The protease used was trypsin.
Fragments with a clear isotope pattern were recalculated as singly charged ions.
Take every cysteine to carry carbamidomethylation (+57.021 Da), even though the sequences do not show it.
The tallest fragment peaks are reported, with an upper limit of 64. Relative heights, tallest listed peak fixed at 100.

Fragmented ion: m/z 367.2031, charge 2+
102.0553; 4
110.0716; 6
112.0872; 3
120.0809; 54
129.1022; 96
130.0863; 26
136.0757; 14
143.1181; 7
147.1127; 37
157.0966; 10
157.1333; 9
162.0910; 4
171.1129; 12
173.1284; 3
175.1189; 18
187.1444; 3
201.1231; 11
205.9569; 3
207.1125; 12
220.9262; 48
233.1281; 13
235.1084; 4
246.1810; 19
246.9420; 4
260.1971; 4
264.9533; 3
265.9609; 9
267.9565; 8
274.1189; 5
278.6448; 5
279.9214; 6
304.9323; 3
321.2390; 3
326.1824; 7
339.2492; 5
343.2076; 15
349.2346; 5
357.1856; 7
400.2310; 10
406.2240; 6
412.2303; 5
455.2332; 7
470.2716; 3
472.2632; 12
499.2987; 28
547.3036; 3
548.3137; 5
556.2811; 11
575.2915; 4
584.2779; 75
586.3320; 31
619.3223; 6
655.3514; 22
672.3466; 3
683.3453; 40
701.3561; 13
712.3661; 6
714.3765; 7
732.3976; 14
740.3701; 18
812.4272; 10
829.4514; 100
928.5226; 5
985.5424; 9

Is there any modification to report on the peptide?
No modification to report.

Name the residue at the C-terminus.
The residue is arginine (R).

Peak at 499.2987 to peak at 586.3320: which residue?
Gap of 87.0333 observed, consistent with residue mass 87.0320 for serine (S).

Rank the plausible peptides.
1. FSGVPAR: probable, 90%

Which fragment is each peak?
F immonium	120.08
y6	586.33
y5	499.30
y1	175.12
y3	343.21
a2	207.11
y3-17	326.18
b3-18	274.12
b2	235.11
R-17 immonium	112.09

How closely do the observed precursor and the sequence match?
By calculation the m/z is 367.2032, which means an error of -0.3 ppm.

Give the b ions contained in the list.
b2.

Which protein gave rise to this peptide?
Anti-HIV fusion peptide monocolonal anitbody light chain vFP3.01 (A0A2S0DFH3), residues 60 to 66.

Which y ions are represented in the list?
y1, y3, y5 and y6.